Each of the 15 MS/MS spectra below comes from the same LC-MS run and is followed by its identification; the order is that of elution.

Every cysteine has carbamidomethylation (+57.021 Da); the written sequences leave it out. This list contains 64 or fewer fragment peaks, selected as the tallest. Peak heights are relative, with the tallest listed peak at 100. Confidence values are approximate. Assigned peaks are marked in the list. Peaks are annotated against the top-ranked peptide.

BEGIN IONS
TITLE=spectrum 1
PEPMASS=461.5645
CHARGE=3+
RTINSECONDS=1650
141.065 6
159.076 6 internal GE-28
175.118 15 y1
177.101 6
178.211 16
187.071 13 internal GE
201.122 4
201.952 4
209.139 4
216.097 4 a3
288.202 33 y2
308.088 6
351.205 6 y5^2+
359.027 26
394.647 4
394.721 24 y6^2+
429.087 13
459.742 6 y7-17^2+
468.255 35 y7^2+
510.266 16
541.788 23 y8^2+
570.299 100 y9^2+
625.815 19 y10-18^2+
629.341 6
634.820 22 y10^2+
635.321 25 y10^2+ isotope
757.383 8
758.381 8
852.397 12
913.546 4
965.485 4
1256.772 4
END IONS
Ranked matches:
1. GGEGFFSRQEIR, probability 99%
Mods: none | Mass error: -1.6 ppm | Share of listed intensity explained: 68% | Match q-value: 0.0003 | Neutral mass: 1381.672 Da | Order not shown by the fragments: R8-E10

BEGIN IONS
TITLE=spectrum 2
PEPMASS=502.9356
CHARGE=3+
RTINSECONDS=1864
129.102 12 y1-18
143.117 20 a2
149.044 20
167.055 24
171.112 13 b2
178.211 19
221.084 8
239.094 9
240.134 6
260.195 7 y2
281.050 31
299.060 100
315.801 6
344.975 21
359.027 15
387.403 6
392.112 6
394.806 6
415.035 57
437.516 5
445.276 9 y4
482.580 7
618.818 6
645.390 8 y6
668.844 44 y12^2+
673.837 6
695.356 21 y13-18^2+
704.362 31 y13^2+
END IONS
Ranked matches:
1. VATGRDFDSLGQLK, probability 90%
Mods: none | Mass error: +0.8 ppm | Share of listed intensity explained: 31% | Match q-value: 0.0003 | From protein: DNA topoisomerase 1 (topA, A0R5D9) | Neutral mass: 1505.785 Da | Order not shown by the fragments: T3-D8, S9-L10, G11-Q12, L13-K14

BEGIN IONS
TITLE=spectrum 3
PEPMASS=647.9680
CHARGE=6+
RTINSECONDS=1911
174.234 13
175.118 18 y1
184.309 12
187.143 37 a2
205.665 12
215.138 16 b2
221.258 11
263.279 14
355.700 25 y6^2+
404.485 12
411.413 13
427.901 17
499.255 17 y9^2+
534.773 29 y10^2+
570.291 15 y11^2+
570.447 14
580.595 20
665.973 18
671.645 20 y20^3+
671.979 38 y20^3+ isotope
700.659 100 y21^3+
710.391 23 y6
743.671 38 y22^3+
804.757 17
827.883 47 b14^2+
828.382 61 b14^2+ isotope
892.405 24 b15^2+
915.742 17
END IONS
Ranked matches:
1. TIYEHDRVPAGWNDESGSDRTADGNAADTAHALVDR, probability 90%
Mods: none | Mass error: +1.4 ppm | Share of listed intensity explained: 73% | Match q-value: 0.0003 | From protein: Fatty acid synthase (MSMEI_4637, I7GCU8) | Neutral mass: 3881.764 Da | Order not shown by the fragments: T1-I2, Y3-D14, G17-N25, D28-A30, H31-D35

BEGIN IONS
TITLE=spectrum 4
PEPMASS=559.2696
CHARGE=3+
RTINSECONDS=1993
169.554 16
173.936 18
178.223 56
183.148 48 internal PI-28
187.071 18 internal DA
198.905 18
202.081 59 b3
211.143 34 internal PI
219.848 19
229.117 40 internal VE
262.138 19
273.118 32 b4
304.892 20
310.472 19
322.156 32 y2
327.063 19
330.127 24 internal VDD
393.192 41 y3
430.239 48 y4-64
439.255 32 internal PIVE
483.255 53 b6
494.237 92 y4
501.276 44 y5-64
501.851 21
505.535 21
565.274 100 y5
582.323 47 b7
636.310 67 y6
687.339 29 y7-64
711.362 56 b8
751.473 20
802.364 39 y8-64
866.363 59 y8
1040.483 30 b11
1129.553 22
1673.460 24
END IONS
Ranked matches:
1. SGGAPIVEVDDAATAM[Oxidation]R, probability 99%
Mods: oxidation on M16 | Mass error: -0.8 ppm | Share of listed intensity explained: 77% | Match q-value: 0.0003 | From protein: Fatty acid synthase (MSMEI_4637, I7GCU8) | Neutral mass: 1674.787 Da | Order not shown by the fragments: S1-G3, P5-I6, M16-R17

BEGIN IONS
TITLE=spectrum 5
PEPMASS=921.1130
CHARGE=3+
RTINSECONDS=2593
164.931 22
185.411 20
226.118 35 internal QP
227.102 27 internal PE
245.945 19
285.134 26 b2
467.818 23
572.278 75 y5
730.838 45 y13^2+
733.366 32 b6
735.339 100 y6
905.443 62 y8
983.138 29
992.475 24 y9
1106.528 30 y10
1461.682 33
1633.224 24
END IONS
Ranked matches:
1. FHTALYTPELQPQENSGIYPDNAR, probability 90%
Mods: none | Mass error: +1.0 ppm | Share of listed intensity explained: 73% | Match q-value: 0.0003 | From protein: Serine-threonine protein kinase (MSMEG_2410, A0QV12) | Neutral mass: 2760.317 Da | Order not shown by the fragments: F1-H2, T3-Y6, T7-Q11, P12-E14, G17-I18, P20-R24

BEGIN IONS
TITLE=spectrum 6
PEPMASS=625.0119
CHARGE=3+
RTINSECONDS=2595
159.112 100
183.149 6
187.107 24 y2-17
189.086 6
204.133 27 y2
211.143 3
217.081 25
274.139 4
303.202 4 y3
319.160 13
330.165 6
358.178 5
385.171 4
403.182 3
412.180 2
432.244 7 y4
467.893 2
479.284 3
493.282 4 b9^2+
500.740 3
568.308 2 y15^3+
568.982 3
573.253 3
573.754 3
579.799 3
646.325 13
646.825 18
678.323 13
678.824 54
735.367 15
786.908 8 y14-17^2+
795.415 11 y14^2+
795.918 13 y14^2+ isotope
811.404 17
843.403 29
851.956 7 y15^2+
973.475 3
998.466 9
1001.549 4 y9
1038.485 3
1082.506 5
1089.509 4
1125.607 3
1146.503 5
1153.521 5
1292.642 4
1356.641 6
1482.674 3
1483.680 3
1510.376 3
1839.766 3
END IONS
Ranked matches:
1. GLINTVHHLVEVEEVGK, probability 90%
Mods: none | Mass error: +1.8 ppm | Share of listed intensity explained: 21% | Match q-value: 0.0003 | From protein: Large ribosomal subunit protein uL30 (rpmD, A0QSG7) | Neutral mass: 1872.014 Da | Order not shown by the fragments: G1-L2, N4-H8, V10-E13, G16-K17

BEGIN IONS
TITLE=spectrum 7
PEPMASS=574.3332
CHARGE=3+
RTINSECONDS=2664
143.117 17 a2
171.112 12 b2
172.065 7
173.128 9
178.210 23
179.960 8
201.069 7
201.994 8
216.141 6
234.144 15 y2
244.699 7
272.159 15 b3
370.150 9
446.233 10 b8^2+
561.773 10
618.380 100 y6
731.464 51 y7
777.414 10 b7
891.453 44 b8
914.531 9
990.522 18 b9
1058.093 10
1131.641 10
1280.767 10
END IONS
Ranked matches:
1. AVTKYDVNVIGITLSK, probability 90%
Mods: none | Mass error: +0.4 ppm | Share of listed intensity explained: 69% | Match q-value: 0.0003 | From protein: Methoxy mycolic acid synthase 1 (MSMEG_0913, A0QQX8) | Neutral mass: 1719.978 Da | Order not shown by the fragments: A1-V2, K4-V7, G11-L14, S15-K16

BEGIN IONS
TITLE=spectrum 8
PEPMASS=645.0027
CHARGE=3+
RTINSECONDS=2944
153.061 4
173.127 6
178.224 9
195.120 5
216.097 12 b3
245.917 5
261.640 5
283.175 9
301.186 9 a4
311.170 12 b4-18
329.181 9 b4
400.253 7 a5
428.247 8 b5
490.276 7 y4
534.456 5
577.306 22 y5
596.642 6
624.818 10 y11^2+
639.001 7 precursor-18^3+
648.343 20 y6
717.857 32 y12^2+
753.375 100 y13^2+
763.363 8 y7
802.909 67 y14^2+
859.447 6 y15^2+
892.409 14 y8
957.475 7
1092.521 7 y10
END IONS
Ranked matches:
1. AGSLVAWRTVEDASAPFR, probability 99%
Mods: none | Mass error: +0.5 ppm | Share of listed intensity explained: 86% | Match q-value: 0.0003 | From protein: Probable M18 family aminopeptidase 2 (apeB, I7FLC6) | Neutral mass: 1931.986 Da | Order not shown by the fragments: A1-S3, T9-V10, A15-R18

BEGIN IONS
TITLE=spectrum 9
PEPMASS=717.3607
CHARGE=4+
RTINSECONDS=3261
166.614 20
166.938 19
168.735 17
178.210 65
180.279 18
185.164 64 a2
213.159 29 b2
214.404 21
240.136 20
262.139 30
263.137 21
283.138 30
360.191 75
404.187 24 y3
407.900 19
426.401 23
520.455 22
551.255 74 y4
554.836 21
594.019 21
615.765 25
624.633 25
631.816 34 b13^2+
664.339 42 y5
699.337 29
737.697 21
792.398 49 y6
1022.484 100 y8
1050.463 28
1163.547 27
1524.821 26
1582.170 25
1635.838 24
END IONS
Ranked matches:
1. IVAAAANAGHWAELAGGGQVTEQIFNDR, probability 90%
Mods: none | Mass error: -0.7 ppm | Share of listed intensity explained: 38% | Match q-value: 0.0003 | From protein: Fatty acid synthase (MSMEI_4637, I7GCU8) | Neutral mass: 2865.414 Da | Order not shown by the fragments: I1-V2, A3-E13, L14-V20, T21-E22, N26-R28

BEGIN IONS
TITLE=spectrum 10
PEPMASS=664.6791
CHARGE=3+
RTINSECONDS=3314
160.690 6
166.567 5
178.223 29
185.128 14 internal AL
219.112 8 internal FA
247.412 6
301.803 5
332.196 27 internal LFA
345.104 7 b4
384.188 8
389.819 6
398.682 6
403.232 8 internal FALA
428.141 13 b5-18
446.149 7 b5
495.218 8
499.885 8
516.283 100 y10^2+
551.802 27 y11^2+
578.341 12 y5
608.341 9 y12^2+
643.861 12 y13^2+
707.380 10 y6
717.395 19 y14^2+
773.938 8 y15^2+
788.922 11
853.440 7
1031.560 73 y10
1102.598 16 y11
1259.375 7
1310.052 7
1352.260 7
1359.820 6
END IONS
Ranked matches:
1. GGDDTLFALAPGAVEFGAKR, probability 90%
Mods: none | Mass error: +2.1 ppm | Share of listed intensity explained: 74% | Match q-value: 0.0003 | From protein: Large ribosomal subunit protein bL27 (rpmA, A0R150) | Neutral mass: 1991.015 Da | Order not shown by the fragments: G1-D4, P11-V14, F16-R20

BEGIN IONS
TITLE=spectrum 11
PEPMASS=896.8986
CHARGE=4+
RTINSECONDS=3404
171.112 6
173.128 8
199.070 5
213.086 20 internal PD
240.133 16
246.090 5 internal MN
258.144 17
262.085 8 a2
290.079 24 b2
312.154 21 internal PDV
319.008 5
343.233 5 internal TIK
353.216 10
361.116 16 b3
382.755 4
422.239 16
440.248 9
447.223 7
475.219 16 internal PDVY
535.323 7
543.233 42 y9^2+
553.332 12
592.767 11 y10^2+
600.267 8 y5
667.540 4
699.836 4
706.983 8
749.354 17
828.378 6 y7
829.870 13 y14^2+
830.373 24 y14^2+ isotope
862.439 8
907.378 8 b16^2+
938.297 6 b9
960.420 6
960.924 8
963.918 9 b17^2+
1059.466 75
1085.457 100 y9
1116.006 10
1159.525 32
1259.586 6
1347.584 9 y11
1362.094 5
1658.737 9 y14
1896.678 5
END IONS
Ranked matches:
1. CEACSGDGTIKIEMNFLPDVYVPCEVCHGAR, probability 90%
Mods: only the fixed ones | Mass error: -0.3 ppm | Share of listed intensity explained: 54% | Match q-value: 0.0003 | From protein: UvrABC system protein A (uvrA, A0QYW4) | Neutral mass: 3583.565 Da | Order not shown by the fragments: C1-E2, C4-T9, I10-F16, P18-V20, P23-C24, E25-V26, C27-R31

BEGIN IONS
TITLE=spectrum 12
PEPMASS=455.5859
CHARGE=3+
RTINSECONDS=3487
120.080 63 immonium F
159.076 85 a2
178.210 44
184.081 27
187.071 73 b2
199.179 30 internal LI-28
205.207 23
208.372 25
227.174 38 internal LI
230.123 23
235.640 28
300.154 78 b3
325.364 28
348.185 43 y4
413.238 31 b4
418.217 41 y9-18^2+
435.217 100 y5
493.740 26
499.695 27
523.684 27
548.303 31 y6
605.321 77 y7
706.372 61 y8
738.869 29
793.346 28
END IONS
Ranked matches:
1. DALIVFTGLSGSGK, probability 99%
Mods: none | Mass error: +0.8 ppm | Share of listed intensity explained: 69% | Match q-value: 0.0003 | From protein: UvrABC system protein A (uvrA, A0QYW4) | Neutral mass: 1363.736 Da | Order not shown by the fragments: D1-A2, V5-F6, G11-K14

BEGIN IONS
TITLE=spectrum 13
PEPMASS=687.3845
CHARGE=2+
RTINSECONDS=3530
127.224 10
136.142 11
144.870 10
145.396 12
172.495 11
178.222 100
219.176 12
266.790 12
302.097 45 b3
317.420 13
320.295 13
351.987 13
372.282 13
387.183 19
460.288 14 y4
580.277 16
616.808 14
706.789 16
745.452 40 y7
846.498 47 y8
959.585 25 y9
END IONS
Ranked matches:
1. ADDLLTATLLTAR, probability 90%
Mods: none | Mass error: -1.3 ppm | Share of listed intensity explained: 37% | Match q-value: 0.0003 | From protein: Coenzyme A biosynthesis bifunctional protein CoaBC (coaBC, A0QWT2) | Neutral mass: 1372.754 Da | Order not shown by the fragments: A1-D3, A7-L9, L10-R13

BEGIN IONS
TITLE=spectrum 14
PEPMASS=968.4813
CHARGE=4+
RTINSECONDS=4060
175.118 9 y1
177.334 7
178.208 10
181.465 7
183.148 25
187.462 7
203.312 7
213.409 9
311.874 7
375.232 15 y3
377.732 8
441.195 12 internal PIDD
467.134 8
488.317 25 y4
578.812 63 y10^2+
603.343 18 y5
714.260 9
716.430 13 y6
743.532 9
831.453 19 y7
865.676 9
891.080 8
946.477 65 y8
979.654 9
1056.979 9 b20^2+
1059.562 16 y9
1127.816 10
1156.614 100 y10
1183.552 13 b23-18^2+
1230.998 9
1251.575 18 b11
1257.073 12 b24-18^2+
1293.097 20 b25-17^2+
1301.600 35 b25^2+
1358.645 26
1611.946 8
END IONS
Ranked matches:
1. ELNADSEHIEIGPSPAEADHIASFALPIDDLDLTVR, probability 90%
Mods: none | Mass error: +0.0 ppm | Share of listed intensity explained: 71% | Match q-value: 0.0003 | From protein: DNA-directed RNA polymerase subunit alpha (rpoA, A0QSL8) | Neutral mass: 3869.896 Da | Order not shown by the fragments: E1-I11, G12-H20, I21-A25, T34-V35

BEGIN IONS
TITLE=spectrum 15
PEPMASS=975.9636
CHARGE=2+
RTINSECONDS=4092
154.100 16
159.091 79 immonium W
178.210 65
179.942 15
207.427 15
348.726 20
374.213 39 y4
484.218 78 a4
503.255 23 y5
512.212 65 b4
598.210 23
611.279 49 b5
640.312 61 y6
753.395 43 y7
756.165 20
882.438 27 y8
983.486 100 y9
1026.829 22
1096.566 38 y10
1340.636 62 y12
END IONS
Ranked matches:
1. [Gln->pyro-Glu]-QVDWVDEITELHEAGAR, probability 99%
Mods: cyclisation to pyroglutamate on the N-terminus | Mass error: +0.4 ppm | Share of listed intensity explained: 77% | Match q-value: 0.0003 | From protein: Fatty acid synthase (MSMEI_4637, I7GCU8) | Neutral mass: 1949.913 Da | Order not shown by the fragments: Q1-W4, D6-E7, A14-R17

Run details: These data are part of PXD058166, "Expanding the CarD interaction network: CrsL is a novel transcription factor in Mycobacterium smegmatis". The biological source of the sample is Mycolicibacterium smegmatis. Anti-FLAG M2 resin immunoprecipitation from lysates, elution with 3x FLAG peptide, tryptic digestion; nanoLC on Acclaim PepMap100 50 cm column coupled to Orbitrap Fusion Lumos, label-free. Digestion enzyme: trypsin. Recorded with HCD fragmentation (instrument: Orbitrap Fusion Lumos).